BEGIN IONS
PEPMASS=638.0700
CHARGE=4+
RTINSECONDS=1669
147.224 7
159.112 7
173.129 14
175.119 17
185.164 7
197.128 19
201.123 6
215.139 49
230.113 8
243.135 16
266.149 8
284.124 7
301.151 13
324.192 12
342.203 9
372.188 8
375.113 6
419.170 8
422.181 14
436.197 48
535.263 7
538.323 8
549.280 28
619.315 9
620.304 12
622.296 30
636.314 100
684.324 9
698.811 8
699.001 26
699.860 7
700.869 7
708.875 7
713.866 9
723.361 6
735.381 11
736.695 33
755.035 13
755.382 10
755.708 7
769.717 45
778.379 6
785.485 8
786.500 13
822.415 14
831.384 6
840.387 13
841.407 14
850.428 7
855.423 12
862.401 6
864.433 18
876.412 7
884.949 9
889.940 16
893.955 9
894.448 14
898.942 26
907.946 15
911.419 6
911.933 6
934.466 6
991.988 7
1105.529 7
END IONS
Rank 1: DIVM[Oxidation]TQTAPSALVTPGESVSISC[Propionamide]R
Reliability: possible, 40%
What each peak is: 636.314 y5, 436.197 y3, 549.280 y4, 864.433 y17-NH3++, 175.119 y1, 822.415 y7, 301.151 int(QTA), 735.381 y6, 419.170 y3-NH3, 850.428 parent+++, 700.869 y13-H2O++, 876.412 b8, 1105.529 y10, 284.124 int(PGE), 201.123 a2

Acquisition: The digesting enzyme was trypsin. Fragmentation by HCD; spectra measured on Orbitrap Fusion Lumos.